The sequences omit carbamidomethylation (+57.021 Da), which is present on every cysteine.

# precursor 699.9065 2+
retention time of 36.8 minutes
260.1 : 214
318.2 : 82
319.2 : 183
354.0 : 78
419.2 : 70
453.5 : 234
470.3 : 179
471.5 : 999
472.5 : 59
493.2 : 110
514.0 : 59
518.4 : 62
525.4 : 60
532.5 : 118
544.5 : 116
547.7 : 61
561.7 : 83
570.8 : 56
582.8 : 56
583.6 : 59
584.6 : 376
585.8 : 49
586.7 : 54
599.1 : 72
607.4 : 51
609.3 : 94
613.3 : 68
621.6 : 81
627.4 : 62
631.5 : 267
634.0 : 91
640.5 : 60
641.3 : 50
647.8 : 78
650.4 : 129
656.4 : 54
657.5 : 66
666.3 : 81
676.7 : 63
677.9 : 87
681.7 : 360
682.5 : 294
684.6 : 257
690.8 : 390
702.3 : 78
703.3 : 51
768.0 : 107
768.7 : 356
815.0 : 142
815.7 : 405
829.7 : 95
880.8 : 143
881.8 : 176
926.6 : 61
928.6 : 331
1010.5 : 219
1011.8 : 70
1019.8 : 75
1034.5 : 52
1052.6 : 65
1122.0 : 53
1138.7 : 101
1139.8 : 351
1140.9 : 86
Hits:
1. VCEEIAIIPSK[+6.0201]K[+6.0201], probability 0.99
PTMs: a heavy SILAC label on K11 and a heavy SILAC label on K12; Calculated mass: 1397.7991 Da; Error: -0.5 ppm; Protein match: Small ribosomal subunit protein eS17 (Rps17, P63276); Residues: 34-45; Protein's organism: Mus musculus
Identified fragments: 260.1 -> b2 | 453.5 -> y4-H2O | 471.5 -> y4 | 472.5 -> y4 iso1 | 518.4 -> b4 | 561.7 -> y10-H2O²⁺ | 584.6 -> y5 | 613.3 -> b5-H2O | 631.5 -> b5 | 650.4 -> y11²⁺ | 684.6 -> b6-H2O | 690.8 -> precursor-H2O²⁺ | 702.3 -> b6 | 768.7 -> y7 | 815.7 -> b7 | 881.8 -> y8 | 928.6 -> b8 | 1139.8 -> y10 | 1140.9 -> y10 iso1

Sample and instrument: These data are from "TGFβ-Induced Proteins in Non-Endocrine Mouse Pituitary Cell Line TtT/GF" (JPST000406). Sample species: Mus musculus. The study asks which proteins are induced by TGFβ in the mouse pituitary cell line TtT/GF, which has folliculostellate and pericyte-like properties. SILAC was used: vehicle-treated cells in light medium were mixed with heavy-labelled cells treated with TGFβ or with the TGFβ receptor I inhibitor SB431542, in three experiments, with fractionated samples measured twice. Sample conditions: strain: TtT/GF; material: cultured cells; silac mix: vehicle (light) and SB431542 TGFβ receptor I inhibitor (heavy); fraction: fraction 21. Digestion enzyme: trypsin. Spectra from LTQ Orbitrap. Fragment tolerance: 0.5 m/z.